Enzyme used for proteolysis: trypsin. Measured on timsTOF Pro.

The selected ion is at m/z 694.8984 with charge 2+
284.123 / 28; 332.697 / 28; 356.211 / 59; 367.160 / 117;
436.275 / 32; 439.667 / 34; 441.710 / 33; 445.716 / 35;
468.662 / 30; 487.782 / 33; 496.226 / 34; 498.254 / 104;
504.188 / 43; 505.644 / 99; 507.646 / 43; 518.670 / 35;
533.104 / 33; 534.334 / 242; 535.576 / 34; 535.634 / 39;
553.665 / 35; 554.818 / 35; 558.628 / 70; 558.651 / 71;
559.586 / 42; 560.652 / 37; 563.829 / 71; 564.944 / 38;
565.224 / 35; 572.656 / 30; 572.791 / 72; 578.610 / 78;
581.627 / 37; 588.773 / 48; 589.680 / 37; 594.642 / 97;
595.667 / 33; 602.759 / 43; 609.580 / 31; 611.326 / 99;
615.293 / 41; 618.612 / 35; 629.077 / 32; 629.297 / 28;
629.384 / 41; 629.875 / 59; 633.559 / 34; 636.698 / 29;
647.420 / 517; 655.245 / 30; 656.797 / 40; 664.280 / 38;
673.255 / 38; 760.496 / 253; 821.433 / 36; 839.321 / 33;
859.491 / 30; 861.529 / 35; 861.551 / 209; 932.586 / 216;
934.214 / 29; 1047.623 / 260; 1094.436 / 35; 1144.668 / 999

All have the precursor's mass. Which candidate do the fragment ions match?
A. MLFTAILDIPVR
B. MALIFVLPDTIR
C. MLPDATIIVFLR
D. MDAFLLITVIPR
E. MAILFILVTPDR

The answer is MLPDATIIVFLR, option C.

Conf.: near certain, 99%
Labelled peaks:
y10: 1144.67
y5: 647.42
y9: 1047.62
y6: 760.50
y4: 534.33
y8: 932.59
y7: 861.55
PDATI internal: 498.25
y10-H2O²⁺: 563.83
y11²⁺: 629.38
PDA internal: 284.12
b6: 629.30